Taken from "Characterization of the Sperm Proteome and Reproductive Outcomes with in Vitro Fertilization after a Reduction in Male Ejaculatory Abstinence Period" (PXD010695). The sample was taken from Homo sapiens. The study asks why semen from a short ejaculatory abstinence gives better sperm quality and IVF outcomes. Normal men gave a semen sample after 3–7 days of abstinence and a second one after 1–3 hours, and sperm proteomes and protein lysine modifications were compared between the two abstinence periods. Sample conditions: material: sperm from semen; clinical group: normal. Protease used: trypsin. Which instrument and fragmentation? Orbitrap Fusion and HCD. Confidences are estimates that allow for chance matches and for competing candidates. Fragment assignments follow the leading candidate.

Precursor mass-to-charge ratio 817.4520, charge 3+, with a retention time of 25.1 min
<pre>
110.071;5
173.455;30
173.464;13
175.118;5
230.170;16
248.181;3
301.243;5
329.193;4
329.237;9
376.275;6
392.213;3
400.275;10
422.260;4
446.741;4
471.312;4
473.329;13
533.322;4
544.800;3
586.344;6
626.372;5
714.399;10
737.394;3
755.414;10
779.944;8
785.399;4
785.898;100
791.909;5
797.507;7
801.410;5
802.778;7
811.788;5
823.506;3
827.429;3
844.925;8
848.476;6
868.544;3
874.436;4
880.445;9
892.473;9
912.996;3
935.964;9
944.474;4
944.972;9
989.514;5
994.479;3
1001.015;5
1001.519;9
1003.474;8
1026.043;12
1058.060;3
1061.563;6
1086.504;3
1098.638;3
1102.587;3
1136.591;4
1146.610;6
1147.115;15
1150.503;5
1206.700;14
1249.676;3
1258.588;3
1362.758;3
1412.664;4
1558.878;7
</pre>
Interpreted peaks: 110.071 (H immonium), 230.170 (whole tag), 301.243 (a1), 329.237 (b1), 376.275 (y1), 400.275 (b2), 446.741 (b6(2+)), 473.329 (y2), 544.800 (b8(2+)), 626.372 (b4), 737.394 (b5-H2O), 755.414 (b5), 779.944 (y12(2+)), 791.909 (b12(2+)), 797.507 (y5), 811.788 (precursor-NH3(3+)), 827.429 (b13(2+)), 848.476 (y13(2+)), 868.544 (y6), 892.473 (b6), 912.996 (y14(2+)), 989.514 (b7), 1026.043 (y16(2+)), 1061.563 (y17(2+)), 1136.591 (y8), 1249.676 (y9), 1362.758 (y10), 1558.878 (y12)
Putative peptide: (tmt)-VAPEEHPVLLTEAPLNPK(tmt) with a calcium ion in place of two protons (+37.947 Da) (unlocalised)
Conf.: 90%